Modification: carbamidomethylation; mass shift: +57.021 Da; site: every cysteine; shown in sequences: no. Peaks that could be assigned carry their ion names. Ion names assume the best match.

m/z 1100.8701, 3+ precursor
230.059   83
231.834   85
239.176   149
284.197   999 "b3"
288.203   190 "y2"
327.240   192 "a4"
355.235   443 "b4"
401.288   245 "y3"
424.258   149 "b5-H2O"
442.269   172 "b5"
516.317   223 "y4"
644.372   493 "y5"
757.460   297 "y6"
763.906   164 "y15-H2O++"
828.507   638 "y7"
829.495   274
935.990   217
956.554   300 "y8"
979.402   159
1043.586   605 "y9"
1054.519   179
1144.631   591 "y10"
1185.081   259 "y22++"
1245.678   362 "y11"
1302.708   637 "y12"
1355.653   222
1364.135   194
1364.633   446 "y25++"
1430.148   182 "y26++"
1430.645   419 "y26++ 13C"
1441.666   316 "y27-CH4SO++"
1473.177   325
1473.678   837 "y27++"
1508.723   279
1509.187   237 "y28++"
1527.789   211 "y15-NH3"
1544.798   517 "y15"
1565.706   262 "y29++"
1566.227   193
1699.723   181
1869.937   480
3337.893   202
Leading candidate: AVLASMDN(deam)ENM(ox)HTPDIGGQGTTSQAIQDIIR (prob. 75%) or AVLASMDNENM(ox)HTPDIGGQGTTSQAIQDIIR picked at isotope +1 (prob. 10%)
A deamidated peptide is hard to tell from a heavier isotope of the unmodified one.
From protein: Isocitrate dehydrogenase [NAD] subunit gamma 1, mitochondrial (Idh3g, P70404); Position in protein: 351-381; Taxon: Mus musculus; Measured neutral mass: 3299.588 Da

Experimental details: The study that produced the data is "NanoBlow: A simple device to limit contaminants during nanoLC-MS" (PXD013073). The sample material stems from Mus musculus. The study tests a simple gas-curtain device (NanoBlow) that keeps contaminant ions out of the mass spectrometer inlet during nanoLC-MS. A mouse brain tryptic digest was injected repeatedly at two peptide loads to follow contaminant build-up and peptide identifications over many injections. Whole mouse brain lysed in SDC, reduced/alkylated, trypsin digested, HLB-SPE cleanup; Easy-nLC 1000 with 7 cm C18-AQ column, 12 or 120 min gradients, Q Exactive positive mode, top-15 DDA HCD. Recorded for this sample: material: brain tryptic digest; dose: 100 ng peptide injected. The digestion used trypsin. Instrument: Q Exactive (fragmentation by HCD).